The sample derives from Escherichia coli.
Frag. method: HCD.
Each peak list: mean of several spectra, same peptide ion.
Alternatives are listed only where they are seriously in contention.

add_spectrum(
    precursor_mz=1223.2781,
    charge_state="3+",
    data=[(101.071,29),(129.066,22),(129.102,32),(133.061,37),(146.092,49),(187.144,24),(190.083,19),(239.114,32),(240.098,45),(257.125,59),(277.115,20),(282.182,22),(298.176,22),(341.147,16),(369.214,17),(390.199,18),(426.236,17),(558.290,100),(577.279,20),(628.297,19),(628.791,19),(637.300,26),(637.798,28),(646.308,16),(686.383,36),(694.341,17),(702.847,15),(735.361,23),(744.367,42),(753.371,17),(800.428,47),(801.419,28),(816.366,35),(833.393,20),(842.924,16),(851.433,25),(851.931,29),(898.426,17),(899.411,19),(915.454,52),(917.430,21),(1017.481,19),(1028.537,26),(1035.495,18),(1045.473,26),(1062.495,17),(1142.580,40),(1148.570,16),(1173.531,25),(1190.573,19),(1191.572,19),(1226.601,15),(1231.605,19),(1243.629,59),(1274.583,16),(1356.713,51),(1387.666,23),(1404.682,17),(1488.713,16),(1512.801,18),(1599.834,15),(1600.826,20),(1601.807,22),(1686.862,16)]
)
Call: QQPGHEGVTQQTLTLTFN(+0.98)SSGVLTNIDNKPALSGN, probability 99%
Modified residues: deamidation on N18
Elemental formula: C156H251N45O57
Calculated monoisotopic mass: 3666.8125 Da
Protein's organism: Escherichia coli
Residues whose order the peaks leave open: P3-V8, T9-Q10, Q11-T12, L15-N18, G21-V22, P30-A31
Annotated peaks:
101.07,a1
133.06,y1
190.08,y2
239.11,b2-H2O
240.10,b2-NH3
257.13,b2
277.12,y3
282.18,internal-PAL
369.21,internal-PALS
390.20,y4
426.24,internal-PALSG
558.29,y6
577.28,internal-PGHEGV
637.30,b12-H2O²⁺
637.80,b12-NH3²⁺
646.31,b12²⁺
686.38,y7
694.34,b13-NH3²⁺
702.85,b13²⁺
744.37,b14-H2O²⁺
753.37,b14²⁺
800.43,y8
801.42,y8+i
816.37,b8-NH3
833.39,b8
851.43,b16-H2O²⁺
851.93,b16-NH3²⁺
898.43,y9-NH3
915.45,y9
1028.54,y10
1045.47,b10-NH3
1062.50,b10
1142.58,y11
1173.53,b11-NH3
1226.60,y12-NH3
1243.63,y12
1274.58,b12-NH3
1356.71,y13
1387.67,b13-NH3
1404.68,b13
1488.71,b14-NH3
1512.80,y15
1599.83,y16
1600.83,y16+i
1601.81,y16+2i
1686.86,y17